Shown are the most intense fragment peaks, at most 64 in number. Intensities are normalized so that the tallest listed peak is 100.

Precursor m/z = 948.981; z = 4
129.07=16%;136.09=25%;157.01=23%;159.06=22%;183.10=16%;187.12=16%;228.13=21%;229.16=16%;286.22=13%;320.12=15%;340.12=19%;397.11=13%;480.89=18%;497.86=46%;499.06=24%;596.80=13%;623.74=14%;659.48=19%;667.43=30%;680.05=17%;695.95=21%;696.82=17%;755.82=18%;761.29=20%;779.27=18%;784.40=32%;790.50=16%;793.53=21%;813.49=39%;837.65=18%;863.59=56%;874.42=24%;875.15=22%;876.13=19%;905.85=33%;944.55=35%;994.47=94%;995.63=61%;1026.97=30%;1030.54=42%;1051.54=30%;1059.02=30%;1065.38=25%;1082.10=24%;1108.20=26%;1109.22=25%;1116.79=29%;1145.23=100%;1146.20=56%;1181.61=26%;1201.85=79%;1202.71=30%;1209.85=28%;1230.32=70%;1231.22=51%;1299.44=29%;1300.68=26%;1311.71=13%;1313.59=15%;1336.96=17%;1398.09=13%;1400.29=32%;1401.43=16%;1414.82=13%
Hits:
1) GDFFPPERPQQLPHGLGGIGMGLGPGGQPIDANHLSK with an M+1 precursor (prob. 50%)
2) GDFFPPERPQQ[Deamidated]LPHGLGGIGMGLGPGGQPIDANHLSK (prob. 20%)
3) GDFFPPERPQ[Deamidated]QLPHGLGGIGMGLGPGGQPIDANHLSK (prob. 15%)
Organism: Mus musculus | Observed mass: 3791.895 Da (M+1 peak)
Peak identities for the first candidate:
- 1145.23: b22 2+
- 994.47: y9
- 1201.85: b23 2+
- 1230.32: b24 2+
- 995.63: y9 isotope
- 497.86: y9 2+
- 944.55: precursor-H2O 4+
- 784.40: y7
- 667.43: y13 2+
- 1299.44: b11
- 1116.79: b21 2+
- 875.15: y18 2+
- 695.95: y14 2+
- 659.48: y21 3+
- 755.82: b13 2+ or y24-H2O 3+
- 129.07: y1-H2O
- 320.12: b3
- 1414.82: y29-H2O 2+

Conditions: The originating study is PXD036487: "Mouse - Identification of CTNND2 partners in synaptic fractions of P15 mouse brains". Sample source (organism): Mus musculus. Experimental condition: strain: Swiss; material: brain synaptic membrane fraction; time: postnatal day 15. Digestion was done with trypsin. Instrument: Orbitrap Fusion (fragmentation by HCD). Expect fragment mass errors of up to 0.5 m/z.